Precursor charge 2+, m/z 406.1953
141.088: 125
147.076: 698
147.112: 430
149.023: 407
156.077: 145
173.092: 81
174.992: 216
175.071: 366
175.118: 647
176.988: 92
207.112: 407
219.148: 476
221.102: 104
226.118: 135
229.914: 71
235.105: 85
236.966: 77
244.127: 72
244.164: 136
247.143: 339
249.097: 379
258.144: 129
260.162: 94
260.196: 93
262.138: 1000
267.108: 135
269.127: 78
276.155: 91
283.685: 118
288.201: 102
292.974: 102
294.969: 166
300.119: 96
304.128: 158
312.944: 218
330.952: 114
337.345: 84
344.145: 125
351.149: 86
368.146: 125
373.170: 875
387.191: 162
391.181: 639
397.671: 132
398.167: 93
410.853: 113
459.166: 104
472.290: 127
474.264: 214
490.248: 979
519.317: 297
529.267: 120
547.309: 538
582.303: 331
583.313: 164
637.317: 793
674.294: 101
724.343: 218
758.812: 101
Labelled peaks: 147.076 -> a2+, 147.112 -> y1+, 175.071 -> b2+, 207.112 -> internal SF-CO, 219.148 -> internal FV-CO, 235.105 -> internal SF, 244.127 -> y2-H2O+, 247.143 -> internal FV, 262.138 -> y2+, 304.128 -> b3-H2O+, 344.145 -> internal VED, 373.170 -> y3-H2O+, 391.181 -> y3+, 490.248 -> y4+, 637.317 -> y5+, 724.343 -> y6+
Sequence: SSFVEDK
ID confidence: confident
Competing matches: none
Formula: C35H54N8O14
Calculated monoisotopic mass: 810.3759 Da
Mass error: +0.1 ppm
Matched intensity: 52%
Measured neutral mass: 810.376 Da

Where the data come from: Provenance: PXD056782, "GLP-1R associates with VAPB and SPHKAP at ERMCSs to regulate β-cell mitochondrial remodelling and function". Taxon: Rattus norvegicus. The sample: material: beta cell line (insulinoma cells); extract: anti-FLAG co-immunoprecipitate, on-bead tryptic digest. Enzyme used for proteolysis: trypsin. The spectra come from Q Exactive, and fragmentation was by HCD.